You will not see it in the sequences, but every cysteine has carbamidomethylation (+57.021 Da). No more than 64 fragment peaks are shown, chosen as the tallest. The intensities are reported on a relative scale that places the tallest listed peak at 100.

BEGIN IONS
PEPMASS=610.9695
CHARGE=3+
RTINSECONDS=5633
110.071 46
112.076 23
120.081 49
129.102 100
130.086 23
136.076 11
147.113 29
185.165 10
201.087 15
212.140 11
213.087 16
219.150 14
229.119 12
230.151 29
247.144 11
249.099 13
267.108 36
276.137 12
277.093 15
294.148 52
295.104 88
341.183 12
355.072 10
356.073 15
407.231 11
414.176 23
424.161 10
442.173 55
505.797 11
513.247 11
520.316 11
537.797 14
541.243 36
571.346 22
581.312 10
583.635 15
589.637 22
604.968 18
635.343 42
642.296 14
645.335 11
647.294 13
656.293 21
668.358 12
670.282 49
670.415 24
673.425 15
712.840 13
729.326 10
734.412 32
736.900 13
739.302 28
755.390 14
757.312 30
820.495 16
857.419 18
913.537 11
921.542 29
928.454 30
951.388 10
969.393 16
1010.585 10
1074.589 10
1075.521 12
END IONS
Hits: {"[Formyl]-EHFVESPDKVDLIM[Oxidation]K": 0.80}
Peaks accounted for:
110.071,imm(H)
120.081,imm(F)
129.102,y(1)-H2O
130.086,y(1)-NH3
147.113,y(1)
213.087,int. PD
219.150,int. FV-CO
229.119,int. VE
230.151,y(2)-CH4SO
247.144,int. FV
267.108,a(2)
276.137,y(2)-H2O
277.093,b(2)-H2O
294.148,y(2)
295.104,b(2)
341.183,int. PDK
407.231,y(3)
414.176,a(3)
424.161,b(3)-H2O
442.173,b(3)
505.797,y(9)-CH4SO++
513.247,a(4)
520.316,y(4)
537.797,y(9)++
541.243,b(4)
571.346,y(5)-CH4SO
581.312,y(10)++
589.637,precursor-CH4SO+++
604.968,precursor-H2O+++
635.343,y(5)
647.294,b(11)-H2O++
656.293,b(11)++
668.358,int. PDKVDL
670.282,b(5)
670.415,y(6)-CH4SO
712.840,b(12)++
734.412,y(6)
739.302,b(6)-H2O
757.312,b(6)
913.537,y(8)-CH4SO
951.388,b(8)-H2O
969.393,b(8)
1010.585,y(9)-CH4SO
1074.589,y(9)

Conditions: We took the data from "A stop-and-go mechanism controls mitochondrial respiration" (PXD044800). The biological material was derived from Saccharomyces cerevisiae. Recorded for this sample: material: mitochondria. Enzyme used for proteolysis: trypsin. Measurements were performed with Orbitrap Exploris 480 as the instrument.